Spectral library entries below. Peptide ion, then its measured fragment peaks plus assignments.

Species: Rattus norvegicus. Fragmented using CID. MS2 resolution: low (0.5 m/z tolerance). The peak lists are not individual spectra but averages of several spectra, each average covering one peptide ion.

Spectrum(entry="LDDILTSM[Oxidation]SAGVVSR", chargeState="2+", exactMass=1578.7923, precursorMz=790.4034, m_z=[262.20, 361.30, 517.30, 588.50, 589.40, 667.80, 672.20, 675.60, 676.50, 697.70, 710.00, 714.80, 715.60, 723.80, 758.40, 759.20, 760.60, 768.60, 769.60, 770.40, 771.20, 772.60, 773.60, 781.30, 782.10, 822.30, 909.30, 910.50, 973.50, 1010.60, 1011.70, 1080.20, 1081.20, 1123.60, 1201.60, 1219.50, 1220.60, 1300.70, 1318.60, 1319.60], height=[264, 627, 500, 203, 163, 171, 211, 406, 167, 180, 177, 293, 232, 273, 425, 300, 175, 284, 203, 246, 253, 1000, 455, 820, 455, 212, 306, 229, 202, 583, 314, 393, 185, 281, 202, 446, 241, 167, 274, 165], ann=["y2", "y3", "y5", "y6", "", "", "", "y7", "y7 13C", "", "", "", "", "", "b7", "", "", "", "", "", "", "", "", "parent-H2O++", "", "y8", "y9", "", "", "y10", "y10 13C", "", "", "y11", "b12-H2O", "b12", "b12 13C", "b13-H2O", "b13", "b13 13C"])
ID confidence: very high

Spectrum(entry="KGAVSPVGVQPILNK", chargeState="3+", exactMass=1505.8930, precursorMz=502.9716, m_z=[221.10, 281.10, 292.70, 298.80, 341.10, 345.30, 347.90, 356.40, 384.30, 398.30, 415.10, 434.80, 440.30, 453.50, 462.30, 480.10, 484.30, 485.10, 486.10, 490.20, 491.30, 493.60, 494.40, 549.40, 584.40, 589.40, 618.70, 639.50, 640.50, 647.00, 647.50, 662.40, 680.90, 695.50, 696.40, 712.40, 790.40, 795.50, 803.30, 923.50], height=[85, 1000, 180, 144, 121, 84, 108, 325, 100, 515, 285, 74, 238, 90, 593, 169, 354, 343, 79, 164, 122, 896, 165, 82, 931, 86, 78, 174, 76, 264, 73, 80, 112, 83, 234, 271, 104, 144, 97, 91], ann=["", "", "y5++", "", "", "", "", "b4 or y3-H2O", "", "b9++", "", "y8++", "", "b10-H2O++", "b10++", "", "y9++", "", "", "", "", "", "", "", "y5", "", "", "b7", "b7 13C", "", "", "", "b14++ or y14-H2O++", "y6-NH3", "b8", "y6", "", "b9", "", "b10"])
ID confidence: very high